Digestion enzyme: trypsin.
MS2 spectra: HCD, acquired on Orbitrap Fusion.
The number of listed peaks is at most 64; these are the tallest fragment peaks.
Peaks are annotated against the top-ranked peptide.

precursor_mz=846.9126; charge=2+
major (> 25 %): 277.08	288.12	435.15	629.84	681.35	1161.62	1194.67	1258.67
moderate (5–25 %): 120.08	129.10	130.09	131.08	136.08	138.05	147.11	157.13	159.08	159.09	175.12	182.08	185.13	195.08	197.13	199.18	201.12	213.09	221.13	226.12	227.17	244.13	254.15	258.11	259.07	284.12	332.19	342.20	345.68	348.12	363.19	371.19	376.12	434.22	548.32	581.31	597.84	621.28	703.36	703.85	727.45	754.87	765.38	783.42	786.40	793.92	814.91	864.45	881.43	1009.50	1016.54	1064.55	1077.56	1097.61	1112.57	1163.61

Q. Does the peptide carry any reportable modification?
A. Yes, list oxidation on M4 and oxidation on M11.

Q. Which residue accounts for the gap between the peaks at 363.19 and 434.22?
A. The distance between the peaks is 71.03, which fits the residue mass of alanine (A), 71.04.

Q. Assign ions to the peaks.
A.
147.11 → y(1)
363.19 → y(3)
434.22 → y(4)
765.38 → y(7)
864.45 → y(8)
1161.62 → y(11)
581.31 → y(11)^2
1258.67 → y(12)
629.84 → y(12)^2
703.36 → y(13)^2
159.08 → b(2)
288.12 → b(3)
435.15 → b(4)
129.10 → y(1)-18
130.09 → y(1)-17
244.13 → y(2)-18
1097.61 → y(11)-64
1194.67 → y(12)-64
597.84 → y(12)-64^2
131.08 → a(2)
814.91 → precursor-64^2
157.13 → internal-IA-28
185.13 → internal-IA
201.12 → internal-SI
259.07 → internal-EM[Oxidation]-18
277.08 → internal-EM[Oxidation]
348.12 → internal-AEM[Oxidation]
703.85 → y(13)^2 isotope

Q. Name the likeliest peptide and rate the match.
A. SAEM[Oxidation]PPSIVAM[Oxidation]IATDK, confident, 99%